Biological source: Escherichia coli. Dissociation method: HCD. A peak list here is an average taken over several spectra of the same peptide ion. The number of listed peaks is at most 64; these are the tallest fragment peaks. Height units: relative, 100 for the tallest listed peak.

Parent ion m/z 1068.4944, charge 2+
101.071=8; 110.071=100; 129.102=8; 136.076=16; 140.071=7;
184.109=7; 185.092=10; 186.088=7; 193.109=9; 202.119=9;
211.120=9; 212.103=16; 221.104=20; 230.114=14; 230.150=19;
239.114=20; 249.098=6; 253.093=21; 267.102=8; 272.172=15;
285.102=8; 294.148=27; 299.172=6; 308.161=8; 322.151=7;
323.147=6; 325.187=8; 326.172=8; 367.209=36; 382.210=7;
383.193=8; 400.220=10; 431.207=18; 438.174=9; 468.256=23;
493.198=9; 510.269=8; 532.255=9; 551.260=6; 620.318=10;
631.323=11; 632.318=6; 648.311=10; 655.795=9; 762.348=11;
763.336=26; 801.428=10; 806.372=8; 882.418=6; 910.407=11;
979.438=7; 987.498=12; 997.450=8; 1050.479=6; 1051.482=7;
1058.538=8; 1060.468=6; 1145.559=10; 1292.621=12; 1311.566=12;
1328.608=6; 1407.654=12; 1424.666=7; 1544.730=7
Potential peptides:
  QTLGQHDFSAGEGLYTHM(ox)K (0.90)
Mods: oxidation on M18; Elemental formula: C92H138N26O31S; Share of listed intensity explained: 80%; Cleavages seen: 6 of 18; Protein: Aspartate--ammonia ligase (asnA, P00963); Position in protein: 79-97
Assigned peaks: Imm-H = 110.071; y3-CH4SO = 367.209; y2 = 294.148; b7-NH3 = 763.336; y4-CH4SO = 468.256; internal-HD = 253.093; internal-TH-H2O = 221.104; internal-TH = 239.114; y2-CH4SO = 230.150; y3 = 431.207; b2-H2O = 212.103; Imm-Y = 136.076; b2 = 230.114; y13-CH4SO = 1407.654; b13-NH3 = 1311.566; y12-CH4SO = 1292.621; y9-CH4SO = 987.498; b8-NH3 = 910.407; y5-CH4SO = 631.323; b7-H2O = 762.348; y11-CH4SO = 1145.559; b6-NH3 = 648.311; b4 = 400.220; y7-CH4SO = 801.428; y4 = 532.255; internal-GQHD = 438.174; b13-H2O++ = 655.795; internal-TH-CO = 211.120; a2 = 202.119; b5-H2O = 510.269; y10-CH4SO = 1058.538; a1 = 101.071; internal-HM(ox) = 285.102; b3-NH3 = 326.172; b3-H2O = 325.187; y1-H2O = 129.102; b4-NH3 = 383.193; y9 = 1051.482; y14-CH4SO = 1544.730; internal-GQ = 186.088; b4-H2O = 382.210; internal-GQH = 323.147; internal-LGQ = 299.172; y5-CH4SO isotope = 632.318